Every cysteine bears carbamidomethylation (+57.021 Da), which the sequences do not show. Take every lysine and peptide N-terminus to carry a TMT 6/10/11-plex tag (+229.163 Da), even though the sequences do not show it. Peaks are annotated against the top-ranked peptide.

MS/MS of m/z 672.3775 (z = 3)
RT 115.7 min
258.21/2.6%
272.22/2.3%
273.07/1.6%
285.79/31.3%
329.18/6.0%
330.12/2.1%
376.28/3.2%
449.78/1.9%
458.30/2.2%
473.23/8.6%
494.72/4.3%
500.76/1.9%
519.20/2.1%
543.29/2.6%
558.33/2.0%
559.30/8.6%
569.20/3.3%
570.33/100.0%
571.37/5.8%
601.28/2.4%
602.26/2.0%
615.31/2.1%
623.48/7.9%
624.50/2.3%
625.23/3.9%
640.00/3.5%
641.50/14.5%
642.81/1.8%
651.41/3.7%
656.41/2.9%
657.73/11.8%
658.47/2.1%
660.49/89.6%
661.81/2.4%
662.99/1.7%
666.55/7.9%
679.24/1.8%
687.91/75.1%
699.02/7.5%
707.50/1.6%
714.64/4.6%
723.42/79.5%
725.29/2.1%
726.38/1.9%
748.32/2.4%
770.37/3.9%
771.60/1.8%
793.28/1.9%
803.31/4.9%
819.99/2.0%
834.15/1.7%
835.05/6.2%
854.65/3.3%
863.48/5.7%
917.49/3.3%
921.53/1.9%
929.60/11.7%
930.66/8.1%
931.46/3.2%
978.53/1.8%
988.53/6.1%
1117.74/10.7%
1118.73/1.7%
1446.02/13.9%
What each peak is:
mz,ion
285.79,y(3)²⁺
376.28,y(1)
473.23,y(2)
494.72,b(7)²⁺
543.29,b(3)
559.30,b(8)²⁺
570.33,y(3)
571.37,y(3) iso1
641.50,y(4)
656.41,b(4)
666.55,p-H2O³⁺
687.91,b(10)²⁺
723.42,b(11)²⁺
770.37,y(5)
803.31,b(5)
917.49,b(6)
988.53,b(7)
1117.74,b(8)
1118.73,b(8) iso1
Interpretation: ALELFNAEQEAPPK [secure]
Formula: C86[13C]8H149N19[15N]2O27; Calculated monoisotopic mass: 2014.1141 Da; Protein match: Importin alpha re-exporter (PAPYR_7911, A0ABQ8UGG4); Position in protein: 893-906; Protein's organism: Paratrimastix pyriformis; Residues whose order the peaks leave open: A1-E3

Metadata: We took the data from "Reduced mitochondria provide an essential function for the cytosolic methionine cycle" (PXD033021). The material is from Paratrimastix pyriformis. The sample: material: cells; tmt channels: differential centrifugation subcellular fractions (LOPIT). Digest: trypsin. Instrument: Orbitrap Fusion (fragmentation by CID). Fragment masses are of low resolution, good to about 0.5 m/z.